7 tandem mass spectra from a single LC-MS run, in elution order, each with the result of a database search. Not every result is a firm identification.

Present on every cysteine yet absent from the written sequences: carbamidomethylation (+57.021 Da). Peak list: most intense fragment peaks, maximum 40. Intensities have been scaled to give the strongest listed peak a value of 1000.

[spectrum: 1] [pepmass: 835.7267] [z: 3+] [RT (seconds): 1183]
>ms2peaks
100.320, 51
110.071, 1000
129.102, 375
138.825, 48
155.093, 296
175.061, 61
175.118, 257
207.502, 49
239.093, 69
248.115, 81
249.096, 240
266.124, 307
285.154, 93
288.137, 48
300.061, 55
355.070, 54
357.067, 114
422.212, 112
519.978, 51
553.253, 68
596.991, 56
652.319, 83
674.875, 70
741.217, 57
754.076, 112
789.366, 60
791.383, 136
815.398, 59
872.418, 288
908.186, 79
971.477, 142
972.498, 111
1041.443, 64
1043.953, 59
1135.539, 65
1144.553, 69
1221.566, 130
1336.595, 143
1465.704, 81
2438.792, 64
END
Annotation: 175.12 = y1, 815.40 = y7, 872.42 = y8, 971.48 = y9, 1221.57 = y11, 1336.60 = y12, 266.12 = b2, 422.21 = b4, 553.25 = b5, 652.32 = b6, 1041.44 = b10, 248.12 = b2-H2O, 249.10 = b2-NH3, 285.15 = int QGV, 288.14 = int GVM, 110.07 = immonium H
Proposed peptide: HQGVMVGM(+15.99)GQKDSYVGD(-18.01)EAQSKR (0.55); HQGVMVGM(+15.99)GQKDSYVGDEAQS(-18.01)KR (0.20); HQGVMVGM(+15.99)GQKDSYVGDE(-18.01)AQSKR (0.10); anything else (0.15)
Positional isomers that this scan does not fully resolve.

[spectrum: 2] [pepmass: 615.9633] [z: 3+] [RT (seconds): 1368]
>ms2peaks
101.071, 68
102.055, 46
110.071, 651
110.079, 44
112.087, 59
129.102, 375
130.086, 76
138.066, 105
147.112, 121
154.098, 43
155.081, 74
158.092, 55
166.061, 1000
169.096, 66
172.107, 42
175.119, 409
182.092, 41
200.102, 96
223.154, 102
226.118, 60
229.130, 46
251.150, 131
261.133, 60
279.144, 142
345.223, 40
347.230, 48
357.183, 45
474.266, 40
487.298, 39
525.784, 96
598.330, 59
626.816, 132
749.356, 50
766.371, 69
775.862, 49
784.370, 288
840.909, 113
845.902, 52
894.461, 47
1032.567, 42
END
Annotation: 175.12 = y1, 345.22 = y3, 474.27 = y4, 766.37 = y6, 894.46 = y7, 525.78 = y8 2+, 626.82 = y10 2+, 784.37 = y13 2+, 840.91 = y14 2+, 166.06 = b1, 279.14 = b2, 158.09 = y1-NH3, 229.13 = y2-NH3, 775.86 = y13-NH3 2+, 261.13 = b2-H2O, 138.07 = a1, 251.15 = a2, 102.06 = immonium E, 110.07 = immonium H, 112.09 = immonium R-NH3
Proposed peptide: (+27.99)-HIAEDSDRKYEEVAR (0.90)
Protein: Tropomyosin beta chain (Tpm2, P58774)
Species: Mus musculus

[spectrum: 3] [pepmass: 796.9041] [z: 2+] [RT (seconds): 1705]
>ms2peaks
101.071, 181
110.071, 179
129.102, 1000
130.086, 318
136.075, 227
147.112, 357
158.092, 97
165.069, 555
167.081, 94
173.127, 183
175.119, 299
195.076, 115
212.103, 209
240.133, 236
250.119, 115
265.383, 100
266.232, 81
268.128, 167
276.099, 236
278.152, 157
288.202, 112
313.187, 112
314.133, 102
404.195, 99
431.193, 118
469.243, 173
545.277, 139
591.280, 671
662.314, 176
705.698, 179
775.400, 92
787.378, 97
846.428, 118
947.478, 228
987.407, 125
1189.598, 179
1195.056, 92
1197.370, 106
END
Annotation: 147.11 = y1, 278.15 = y2, 591.28 = y5, 662.31 = y6, 775.40 = y7, 846.43 = y8, 947.48 = y9, 1189.60 = y11, 276.10 = b2, 404.20 = b3, 129.10 = y1-H2O, 130.09 = y1-NH3, 212.10 = b2-CH4SO, 314.13 = int PS(+27.99)T, 101.07 = immonium Q
Proposed peptide: M(+15.99)QKEITALAPS(+27.99)TMK (0.60); M(+15.99)QKEITALAPST(+27.99)MK (0.30)
Positional isomers that this scan does not fully resolve.

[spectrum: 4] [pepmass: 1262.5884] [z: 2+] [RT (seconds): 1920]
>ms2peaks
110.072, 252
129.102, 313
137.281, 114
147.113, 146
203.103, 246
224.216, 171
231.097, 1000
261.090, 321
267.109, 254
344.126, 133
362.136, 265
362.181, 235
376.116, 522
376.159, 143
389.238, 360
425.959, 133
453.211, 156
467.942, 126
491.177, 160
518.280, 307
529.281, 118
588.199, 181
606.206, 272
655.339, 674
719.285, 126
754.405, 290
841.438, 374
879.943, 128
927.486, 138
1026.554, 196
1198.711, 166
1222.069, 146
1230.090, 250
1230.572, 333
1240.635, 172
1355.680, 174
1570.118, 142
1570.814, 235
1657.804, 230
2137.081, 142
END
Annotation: 147.11 = y1, 389.24 = y3, 518.28 = y4, 655.34 = y5, 754.41 = y6, 841.44 = y7, 1026.55 = y9, 1355.68 = y12, 1570.81 = y14, 231.10 = b2, 362.14 = b3, 491.18 = b4, 606.21 = b5, 719.29 = b6, 129.10 = y1-H2O, 344.13 = b3-H2O, 588.20 = b5-H2O, 203.10 = a2, 261.09 = int EM, 267.11 = int HE, 376.12 = int MED, 453.21 = int SVHE, 110.07 = immonium H
Proposed peptide: TEMEDLM(+15.99)SSKDDVGKSVHELEK at M+1 (0.99)
Protein: Myosin-9 (Myh9, Q8VDD5)
Species: Mus musculus

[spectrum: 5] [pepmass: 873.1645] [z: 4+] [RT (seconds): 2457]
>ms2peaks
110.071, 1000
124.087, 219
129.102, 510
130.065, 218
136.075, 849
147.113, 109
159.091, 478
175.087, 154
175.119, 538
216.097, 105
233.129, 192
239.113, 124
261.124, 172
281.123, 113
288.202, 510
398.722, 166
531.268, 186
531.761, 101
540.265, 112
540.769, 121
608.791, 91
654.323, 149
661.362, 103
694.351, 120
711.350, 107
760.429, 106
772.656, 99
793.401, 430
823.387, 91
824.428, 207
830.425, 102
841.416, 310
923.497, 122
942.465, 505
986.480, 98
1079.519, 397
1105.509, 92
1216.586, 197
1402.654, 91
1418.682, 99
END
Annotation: 175.12 = y1, 288.20 = y2, 694.35 = y5, 841.42 = y6, 942.47 = y7, 1079.52 = y8, 540.27 = y8 2+, 1216.59 = y9, 608.79 = y9 2+, 830.43 = y12 2+, 261.12 = b2, 923.50 = b8, 531.27 = y8-H2O 2+, 531.76 = y8-NH3 2+, 654.32 = b11-NH3 2+, 711.35 = b12-H2O 2+, 233.13 = a2, 216.10 = int TN, 239.11 = int HT, 110.07 = immonium H, 136.08 = immonium Y, 159.09 = immonium W, 540.77 = y8 2+ M+1
Proposed peptide: YPIEHGIITNWDDM(+15.99)EKIW(+15.99)HHTFYNELR (0.15); YPIEHGIITNW(+15.99)DDM(+15.99)EKIWHHTFYNELR (0.15); YPIEHGIITNW(+15.99)DDMEKIW(+15.99)HHTFYNELR (0.05); anything else (0.65)
Positional isomers that this scan does not fully resolve.

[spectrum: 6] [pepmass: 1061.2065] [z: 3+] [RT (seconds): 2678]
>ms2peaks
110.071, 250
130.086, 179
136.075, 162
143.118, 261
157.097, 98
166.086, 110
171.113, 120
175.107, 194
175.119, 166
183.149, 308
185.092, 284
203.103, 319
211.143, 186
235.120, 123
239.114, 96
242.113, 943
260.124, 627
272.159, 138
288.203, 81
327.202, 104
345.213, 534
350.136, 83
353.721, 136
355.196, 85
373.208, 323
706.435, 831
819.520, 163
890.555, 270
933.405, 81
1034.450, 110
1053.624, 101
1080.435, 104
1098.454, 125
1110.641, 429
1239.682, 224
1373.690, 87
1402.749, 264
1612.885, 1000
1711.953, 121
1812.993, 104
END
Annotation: 175.12 = y1, 288.20 = y2, 706.44 = y6, 353.72 = y6 2+, 819.52 = y7, 890.56 = y8, 1053.62 = y9, 1110.64 = y10, 1239.68 = y11, 1402.75 = y12, 1612.89 = y14, 1711.95 = y15, 1812.99 = y16, 203.10 = b2, 260.12 = b3, 373.21 = b4, 185.09 = b2-H2O, 242.11 = b3-H2O, 355.20 = b4-H2O, 175.11 = a2, 345.21 = a4, 143.12 = int GI-CO, 157.10 = int GV, 171.11 = int GI, 183.15 = int PI-CO, 211.14 = int PI, 235.12 = int PH, 239.11 = int TH, 272.16 = int TGI, 350.14 = int YEG, 110.07 = immonium H, 136.08 = immonium Y
Proposed peptide: TTGIVM(+15.99)D(-18.01)SGDGVTHTVPIYEGYALPHAILR (0.30); TTGIVM(+15.99)DSGD(-18.01)GVTHTVPIYEGYALPHAILR (0.30); TTGIVM(+15.99)DS(-18.01)GDGVTHTVPIYEGYALPHAILR (0.10); TTGIVM(+15.99)DSGDGVT(-18.01)HTVPIYEGYALPHAILR (0.10); anything else (0.20)
Positional isomers that this scan does not fully resolve.

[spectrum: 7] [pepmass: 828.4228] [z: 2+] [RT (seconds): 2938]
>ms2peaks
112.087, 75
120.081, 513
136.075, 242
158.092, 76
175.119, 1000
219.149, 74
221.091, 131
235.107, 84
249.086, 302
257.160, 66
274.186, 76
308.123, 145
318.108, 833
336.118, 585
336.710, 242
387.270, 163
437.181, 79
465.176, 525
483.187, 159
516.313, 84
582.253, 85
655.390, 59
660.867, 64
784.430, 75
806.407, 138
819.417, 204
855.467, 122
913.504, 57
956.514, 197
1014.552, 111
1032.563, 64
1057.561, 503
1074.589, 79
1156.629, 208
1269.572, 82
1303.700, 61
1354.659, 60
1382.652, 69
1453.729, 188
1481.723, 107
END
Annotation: 175.12 = y1, 274.19 = y2, 387.27 = y3, 516.31 = y4, 1074.59 = y9, 660.87 = y11 2+, 249.09 = b2, 336.12 = b3, 483.19 = b4, 582.25 = b5, 1269.57 = b11, 1382.65 = b12, 1481.72 = b13, 158.09 = y1-NH3, 257.16 = y2-NH3, 655.39 = y5-NH3, 784.43 = y6-NH3, 855.47 = y7-NH3, 956.51 = y8-NH3, 1057.56 = y9-NH3, 1156.63 = y10-NH3, 1303.70 = y11-NH3, 318.11 = b3-H2O, 465.18 = b4-H2O, 221.09 = a2, 308.12 = a3, 1354.66 = a12, 1453.73 = a13, 819.42 = precursor-H2O 2+, 235.11 = int SF, 112.09 = immonium R-NH3, 120.08 = immonium F, 136.08 = immonium Y
Proposed peptide: (+27.99)-GYSFVTTAEREIVR (0.90)

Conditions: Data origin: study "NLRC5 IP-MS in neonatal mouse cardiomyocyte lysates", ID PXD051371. The biological source of the sample is Mus musculus. Neonatal mouse cardiomyocyte lysates were immunoprecipitated with an anti-NLRC5 antibody or control IgG to identify NLRC5-interacting proteins. Runs appear to come from two cell conditions, likely a negative control and NLRC5 overexpression. The peptides result from digestion with trypsin. Instrument and fragmentation method: Q Exactive HF, HCD.